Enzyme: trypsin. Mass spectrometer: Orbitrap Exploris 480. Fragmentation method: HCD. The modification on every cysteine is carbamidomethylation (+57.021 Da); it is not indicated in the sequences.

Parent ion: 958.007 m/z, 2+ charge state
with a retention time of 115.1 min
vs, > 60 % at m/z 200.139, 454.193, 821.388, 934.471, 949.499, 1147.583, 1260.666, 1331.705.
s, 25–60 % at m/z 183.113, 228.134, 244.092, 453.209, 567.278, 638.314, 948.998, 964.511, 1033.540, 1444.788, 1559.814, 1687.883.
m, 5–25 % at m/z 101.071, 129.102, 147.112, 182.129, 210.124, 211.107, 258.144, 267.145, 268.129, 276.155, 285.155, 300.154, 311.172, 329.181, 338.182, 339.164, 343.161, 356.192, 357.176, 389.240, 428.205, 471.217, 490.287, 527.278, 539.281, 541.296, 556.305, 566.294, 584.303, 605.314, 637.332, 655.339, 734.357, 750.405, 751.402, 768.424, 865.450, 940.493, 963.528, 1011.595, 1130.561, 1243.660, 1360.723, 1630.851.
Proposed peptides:
1) QVGADLALNVLSEDTIEK	99%
Modified residues: none; Molecular formula: C82H139N21O31; Intensity explained: 91%; Bonds covered: 16 of 17; Protein: alcohol dehydrogenase (adhA, Q1M8J4); Observed mass: 1913.999 Da
Assignments:
1147.58	y10
454.19	b5-17
200.14	a2
1260.67	y11
1331.71	y12
934.47	y8
949.50	prec-17(2+)
821.39	y7
638.31	b7-17
567.28	b6-17
1687.88	y16
949.00	prec-18(2+)
228.13	b2
1033.54	y9
244.09	int GAD
453.21	b5-18
1559.81	y14
964.51	b10-17
1444.79	y13
276.16	y2
490.29	y4
734.36	y6
605.31	y5
655.34	b7
339.16	b4-17
285.16	b3
584.30	b6
147.11	y1
258.14	y2-18
566.29	b6-18
356.19	b4
471.22	b5
268.13	b3-17
211.11	b2-17
338.18	b4-18
751.40	b8-17
768.42	b8
357.18	int GADL
101.07	a1
637.33	b7-18
210.12	b2-18
389.24	y3
1130.56	y10-17
1630.85	y15
129.10	y1-18
300.15	int ADL
267.15	b3-18
963.53	b10-18
343.16	int VGAD
Probable second peptide in the scan: ASLGVQSFDPIVQATINR (2+), giving b4 329.18, b6 556.31, y9 1011.60, y12 1360.72